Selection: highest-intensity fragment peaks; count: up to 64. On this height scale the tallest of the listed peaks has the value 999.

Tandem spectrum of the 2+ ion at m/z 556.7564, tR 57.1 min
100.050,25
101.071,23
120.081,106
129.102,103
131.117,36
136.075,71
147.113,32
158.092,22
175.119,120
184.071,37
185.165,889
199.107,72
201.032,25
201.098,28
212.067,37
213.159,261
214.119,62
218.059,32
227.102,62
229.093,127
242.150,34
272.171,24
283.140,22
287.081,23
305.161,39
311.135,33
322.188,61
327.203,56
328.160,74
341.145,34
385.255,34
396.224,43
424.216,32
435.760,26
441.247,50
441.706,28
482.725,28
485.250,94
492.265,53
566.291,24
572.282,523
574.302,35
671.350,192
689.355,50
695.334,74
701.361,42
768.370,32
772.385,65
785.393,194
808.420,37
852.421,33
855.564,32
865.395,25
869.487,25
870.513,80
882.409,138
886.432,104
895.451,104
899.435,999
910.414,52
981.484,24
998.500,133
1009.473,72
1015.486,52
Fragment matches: 175.119 (y_1), 895.451 (y_7), 695.334 (y_5), 136.075 (Imm-Y), 808.420 (y_6), 218.059 (b_2), 566.291 (y_4), 287.081 (b_3-H2O), 158.092 (y_1-NH3)
Peptide call: GC(+57.02)SIEDIYR
Estimated probability: 90%
Lower-ranked matches: none in contention
Modified residues: carbamidomethylation on C2; Mass error: +1.3 ppm; Backbone bonds with an ion: 5 of 8; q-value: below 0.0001; Protein: Phosphate acetyltransferase (pta, A0A3E4KWR0); Protein positions: 314-322; Taxon: Bacteroides intestinalis
Probably mixed in: LVNNVSYFR/2 at m/z 556.30, with 213.159 (b_2), 322.188 (y_2), 327.203 (b_3), 441.247 (b_4), 485.250 (y_3), 572.282 (y_4), 671.350 (y_5), 785.393 (y_6), 899.435 (y_7), 998.500 (y_8)

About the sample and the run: The digesting enzyme was trypsin. How were the spectra acquired? On Orbitrap Exploris 480, using HCD.